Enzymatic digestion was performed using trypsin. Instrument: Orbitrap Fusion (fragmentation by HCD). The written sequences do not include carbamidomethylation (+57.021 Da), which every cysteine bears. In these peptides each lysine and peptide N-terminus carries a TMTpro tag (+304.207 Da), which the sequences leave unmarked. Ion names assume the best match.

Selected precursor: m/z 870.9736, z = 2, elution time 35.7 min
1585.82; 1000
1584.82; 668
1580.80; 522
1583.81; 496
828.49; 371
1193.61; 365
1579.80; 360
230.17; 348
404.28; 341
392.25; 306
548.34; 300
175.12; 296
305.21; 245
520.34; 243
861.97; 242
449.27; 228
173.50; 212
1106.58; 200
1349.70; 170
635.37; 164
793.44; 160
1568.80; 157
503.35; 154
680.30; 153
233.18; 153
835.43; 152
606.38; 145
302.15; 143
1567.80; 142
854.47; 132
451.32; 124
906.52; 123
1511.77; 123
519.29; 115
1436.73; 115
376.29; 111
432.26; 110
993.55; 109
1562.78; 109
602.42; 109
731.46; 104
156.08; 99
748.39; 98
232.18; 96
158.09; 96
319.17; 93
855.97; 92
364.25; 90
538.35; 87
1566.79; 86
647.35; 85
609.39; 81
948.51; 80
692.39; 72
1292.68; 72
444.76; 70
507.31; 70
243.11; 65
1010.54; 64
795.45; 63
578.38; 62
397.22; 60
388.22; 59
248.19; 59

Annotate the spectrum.
- y1, 175.12
- y3, 319.17
- y4, 432.26
- y5, 519.29
- y6, 647.35
- y7, 748.39
- y8, 835.43
- y9, 948.51
- y11, 1106.58
- y12, 1193.61
- y13, 1292.68
- y14, 1349.70
- b1, 392.25
- b2, 449.27
- b3, 548.34
- b4, 635.37
- b5, 692.39
- b6, 793.44
- b7, 906.52
- b8, 993.55
- y1-NH3, 158.09
- y3-NH3, 302.15
- a1, 364.25
- a3, 520.34
- prec-H2O++, 861.97
- tag ion, 305.21

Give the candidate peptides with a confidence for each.
SGVSGTLSTQSLGSR, secure, 99%

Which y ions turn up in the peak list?
y1, y3, y4, y5, y6, y7, y8, y9, y11, y12, y13 and y14.